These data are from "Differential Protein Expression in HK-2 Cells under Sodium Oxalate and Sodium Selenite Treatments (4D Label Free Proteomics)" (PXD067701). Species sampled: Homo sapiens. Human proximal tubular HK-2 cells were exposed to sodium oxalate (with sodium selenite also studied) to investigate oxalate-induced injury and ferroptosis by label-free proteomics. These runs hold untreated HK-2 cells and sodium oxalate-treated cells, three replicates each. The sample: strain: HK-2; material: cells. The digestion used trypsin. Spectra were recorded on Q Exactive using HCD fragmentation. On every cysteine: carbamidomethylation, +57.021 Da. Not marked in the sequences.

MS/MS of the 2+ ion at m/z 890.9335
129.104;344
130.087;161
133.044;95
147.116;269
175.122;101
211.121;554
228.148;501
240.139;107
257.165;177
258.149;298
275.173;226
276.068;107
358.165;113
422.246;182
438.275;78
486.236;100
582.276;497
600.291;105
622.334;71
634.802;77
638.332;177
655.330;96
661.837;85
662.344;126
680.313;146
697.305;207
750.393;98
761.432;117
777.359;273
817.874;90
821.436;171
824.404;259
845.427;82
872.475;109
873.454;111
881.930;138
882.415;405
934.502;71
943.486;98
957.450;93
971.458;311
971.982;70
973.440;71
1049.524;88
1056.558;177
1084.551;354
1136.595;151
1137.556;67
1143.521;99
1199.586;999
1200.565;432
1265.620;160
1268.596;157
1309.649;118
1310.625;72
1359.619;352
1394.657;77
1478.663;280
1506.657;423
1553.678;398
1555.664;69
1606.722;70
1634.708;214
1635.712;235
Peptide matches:
  ARPPSEGEFIDCFQK | confident
Theoretical neutral mass: 1779.8250 Da; Intensity explained: 71%; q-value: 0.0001; Observed mass: 1779.852 Da
Peak annotations:
- 147.12: y1
- 275.17: y2
- 582.28: y4
- 697.31: y5
- 957.45: y7
- 1143.52: y9
- 1553.68: y13
- 777.36: y13²⁺
- 228.15: b2
- 422.25: b4
- 638.33: b6
- 824.40: b8
- 971.46: b9
- 486.24: b9²⁺
- 1084.55: b10
- 1199.59: b11
- 600.29: b11²⁺
- 1359.62: b12
- 680.31: b12²⁺
- 1506.66: b13
- 1634.71: b14
- 817.87: b14²⁺
- 129.10: y1-H2O
- 130.09: y1-NH3
- 257.17: y2-H2O
- 258.15: y2-NH3
- 211.12: b2-NH3
- 1056.56: a10
- 881.93: p-H2O²⁺
- 882.42: p-NH3²⁺
- 276.07: internal DC
- 133.04: imm. C(cam)
- 1635.71: b14 M+1
Looks chimeric with: VDATEESDLAQQYGVR/2 at m/z 890.94, with y1 175.12, y5 622.33, y6 750.39, y7 821.44, y11 1265.62, y12 1394.66